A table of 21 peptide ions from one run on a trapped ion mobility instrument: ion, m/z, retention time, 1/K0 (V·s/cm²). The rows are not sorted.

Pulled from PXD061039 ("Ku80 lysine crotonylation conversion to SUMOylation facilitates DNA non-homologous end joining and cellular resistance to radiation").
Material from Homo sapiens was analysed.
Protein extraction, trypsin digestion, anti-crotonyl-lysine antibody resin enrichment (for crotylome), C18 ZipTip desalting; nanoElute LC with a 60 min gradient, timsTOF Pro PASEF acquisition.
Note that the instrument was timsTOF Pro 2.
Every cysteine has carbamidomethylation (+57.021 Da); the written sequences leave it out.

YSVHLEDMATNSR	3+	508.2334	22.0	0.786
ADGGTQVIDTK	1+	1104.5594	7.3	1.169
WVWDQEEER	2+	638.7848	33.8	0.964
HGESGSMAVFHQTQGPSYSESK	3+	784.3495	14.2	0.916
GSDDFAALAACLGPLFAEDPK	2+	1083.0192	83.7	1.232
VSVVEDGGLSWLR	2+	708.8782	58.0	0.950
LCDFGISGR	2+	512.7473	25.3	0.852
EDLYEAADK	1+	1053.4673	11.7	1.130
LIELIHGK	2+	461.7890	18.7	0.837
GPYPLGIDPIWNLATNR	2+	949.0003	79.8	1.182
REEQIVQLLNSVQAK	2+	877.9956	46.7	1.152
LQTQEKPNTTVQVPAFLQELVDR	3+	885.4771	75.9	0.994
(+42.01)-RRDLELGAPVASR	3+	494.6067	28.8	0.881
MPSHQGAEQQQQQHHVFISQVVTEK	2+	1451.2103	14.2	1.336
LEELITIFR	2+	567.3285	63.9	0.902
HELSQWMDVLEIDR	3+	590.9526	66.4	0.888
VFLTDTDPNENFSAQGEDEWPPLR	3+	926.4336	68.9	0.995
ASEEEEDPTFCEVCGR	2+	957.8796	24.4	1.117
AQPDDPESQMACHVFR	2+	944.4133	28.7	1.117
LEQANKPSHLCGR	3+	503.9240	3.2	0.852
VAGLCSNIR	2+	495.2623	13.0	0.842